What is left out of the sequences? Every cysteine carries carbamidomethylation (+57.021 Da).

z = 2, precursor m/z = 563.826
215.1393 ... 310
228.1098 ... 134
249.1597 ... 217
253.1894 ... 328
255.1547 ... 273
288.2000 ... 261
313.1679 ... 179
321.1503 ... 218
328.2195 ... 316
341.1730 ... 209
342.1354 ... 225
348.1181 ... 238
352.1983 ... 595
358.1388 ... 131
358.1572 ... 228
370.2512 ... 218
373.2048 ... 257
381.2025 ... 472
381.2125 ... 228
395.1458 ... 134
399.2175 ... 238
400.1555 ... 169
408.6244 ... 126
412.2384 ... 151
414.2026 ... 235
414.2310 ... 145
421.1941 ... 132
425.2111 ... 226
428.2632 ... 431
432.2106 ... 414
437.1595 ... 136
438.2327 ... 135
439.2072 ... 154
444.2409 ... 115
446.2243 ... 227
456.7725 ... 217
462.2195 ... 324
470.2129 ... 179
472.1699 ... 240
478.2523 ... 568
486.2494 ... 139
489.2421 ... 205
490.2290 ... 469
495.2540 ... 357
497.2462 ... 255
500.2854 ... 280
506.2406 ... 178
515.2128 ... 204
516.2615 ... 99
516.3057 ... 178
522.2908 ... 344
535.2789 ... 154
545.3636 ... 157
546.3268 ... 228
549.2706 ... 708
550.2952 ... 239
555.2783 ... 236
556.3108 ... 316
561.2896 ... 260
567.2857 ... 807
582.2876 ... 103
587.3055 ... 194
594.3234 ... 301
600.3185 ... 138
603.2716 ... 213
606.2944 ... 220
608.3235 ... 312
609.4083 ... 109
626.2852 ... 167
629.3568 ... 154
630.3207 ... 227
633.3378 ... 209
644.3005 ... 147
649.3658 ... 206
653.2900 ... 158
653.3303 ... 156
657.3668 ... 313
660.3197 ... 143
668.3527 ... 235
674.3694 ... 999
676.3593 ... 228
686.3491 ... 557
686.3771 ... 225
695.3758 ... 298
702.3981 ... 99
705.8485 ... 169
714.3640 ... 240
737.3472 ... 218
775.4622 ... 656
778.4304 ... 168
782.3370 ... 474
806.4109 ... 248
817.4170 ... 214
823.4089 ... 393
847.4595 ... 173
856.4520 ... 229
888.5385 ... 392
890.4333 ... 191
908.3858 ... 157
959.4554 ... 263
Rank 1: THLETITLAK
Conf.: 90%
Matched intensity: 9%; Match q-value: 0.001; Observed mass: 1125.637 Da
Interpreted peaks:
mz,ion
352.1983,b3
545.3636,y5
582.2876,b5
695.3758,b6
775.4622,y7
888.5385,y8

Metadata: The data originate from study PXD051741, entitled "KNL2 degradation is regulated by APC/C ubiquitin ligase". Species of origin: Arabidopsis thaliana. Recorded for this sample: extract: IgG bead affinity purification, in-gel tryptic digest. The proteins had been digested by trypsin. The instrument used was maXis.